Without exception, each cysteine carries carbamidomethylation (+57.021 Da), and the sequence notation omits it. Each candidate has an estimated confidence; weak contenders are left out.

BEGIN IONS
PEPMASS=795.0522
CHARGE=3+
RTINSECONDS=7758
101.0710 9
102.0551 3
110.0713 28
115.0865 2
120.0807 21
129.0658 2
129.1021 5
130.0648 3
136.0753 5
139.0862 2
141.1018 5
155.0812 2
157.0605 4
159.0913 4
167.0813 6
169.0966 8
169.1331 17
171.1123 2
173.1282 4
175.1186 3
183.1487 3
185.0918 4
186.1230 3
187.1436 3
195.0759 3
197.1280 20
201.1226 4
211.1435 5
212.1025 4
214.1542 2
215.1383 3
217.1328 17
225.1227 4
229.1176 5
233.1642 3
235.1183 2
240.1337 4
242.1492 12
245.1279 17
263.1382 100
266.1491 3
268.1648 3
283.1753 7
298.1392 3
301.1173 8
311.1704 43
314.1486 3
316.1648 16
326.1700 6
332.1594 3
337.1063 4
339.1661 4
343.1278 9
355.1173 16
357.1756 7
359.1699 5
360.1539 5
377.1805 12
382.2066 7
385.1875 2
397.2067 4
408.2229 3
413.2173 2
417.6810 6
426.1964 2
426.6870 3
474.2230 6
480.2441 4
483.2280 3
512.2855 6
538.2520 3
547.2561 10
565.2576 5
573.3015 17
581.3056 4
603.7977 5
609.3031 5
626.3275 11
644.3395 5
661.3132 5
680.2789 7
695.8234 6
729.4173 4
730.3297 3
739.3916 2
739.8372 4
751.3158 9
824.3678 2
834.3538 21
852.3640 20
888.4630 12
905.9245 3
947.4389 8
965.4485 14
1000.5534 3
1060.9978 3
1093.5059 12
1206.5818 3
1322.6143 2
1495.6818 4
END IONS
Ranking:
- CGHPLDATIQLDSSPFAPVNPF 0.99
Modified residues: only the fixed ones
Chemical formula: C107H159N27O33S
Monoisotopic mass: 2382.1314 Da
Precursor mass error: +1.4 ppm
Backbone bonds with an ion: 14 of 21
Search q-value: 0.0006
Cleavage: one end was not made by the enzyme
Order taken from the database: C1-H3, P4-L5, P15-F16, P18-V19, P21-F22
Peak annotations: {"y2": 263.1382, "internal PVN": 311.1704, "H immonium": 110.0713, "b8-H2O": 834.3538, "F immonium": 120.0807, "internal PV": 197.1280, "b8": 852.3640, "y5": 573.3015, "y2-H2O": 245.1279, "internal PV-CO": 169.1331, "internal PFA": 316.1648, "b3": 355.1173, "b9": 965.4485, "y8": 888.4630, "y3": 377.1805, "internal IQ": 242.1492, "b10": 1093.5059, "internal PFAPVN": 626.3275, "b10++": 547.2561, "Q immonium": 101.0710, "b7": 751.3158, "b9-H2O": 947.4389, "internal AP": 169.0966, "internal APVN": 382.2066, "b6": 680.2789, "internal QLD": 357.1756, "internal SP-H2O": 167.0813, "internal PLD": 326.1700, "b9-H2O++": 474.2230, "internal PFAPV": 512.2855, "b13-H2O++": 695.8234, "b8-H2O++": 417.6810, "b11++": 603.7977, "internal LD": 229.1176, "internal PL": 211.1435, "y3-NH3": 360.1539, "internal AP-CO": 141.1018, "b12++": 661.3132, "y3-H2O": 359.1699, "b5": 565.2576, "y6": 644.3395, "b14": 1495.6818, "internal LD-CO": 201.1226, "internal SP": 185.0918, "b3-H2O": 337.1063, "internal NP": 212.1025, "internal PLDA": 397.2067, "b14-NH3++": 739.8372, "internal TI-CO": 187.1436, "internal SPF": 332.1594, "internal PL-CO": 183.1487, "internal APV": 268.1648, "internal PVNP": 408.2229, "b20++": 1060.9978, "b11": 1206.5818, "b17++": 905.9245, "internal TI": 215.1383, "b9++": 483.2280, "b10-H2O++": 538.2520, "b8++": 426.6870, "internal SPF-H2O": 314.1486, "internal HP": 235.1183, "internal IQ-CO": 214.1542, "internal PFAP": 413.2173, "a8": 824.3678}

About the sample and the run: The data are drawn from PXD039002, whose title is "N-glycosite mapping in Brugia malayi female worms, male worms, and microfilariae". Sampled organism(s): Brugia malayi. The study maps N-linked glycosylation sites across the proteome of the filarial parasite Brugia malayi at three host stages: adult female worms, adult male worms and microfilariae. Tryptic peptides were deglycosylated with PNGase F in 18O water, either without enrichment (total) or after Fbs1-GYR enrichment of N-glycopeptides. Each stage sample was a pooled lysate analysed in technical triplicate. Conditions of this sample: material: microfilariae; time: microfilariae; treatment: PNGase F deglycosylation in 18O water; extract: total tryptic peptides (no enrichment). The proteins had been digested by trypsin. The fragmentation method was HCD, and the measurements were made on Q Exactive.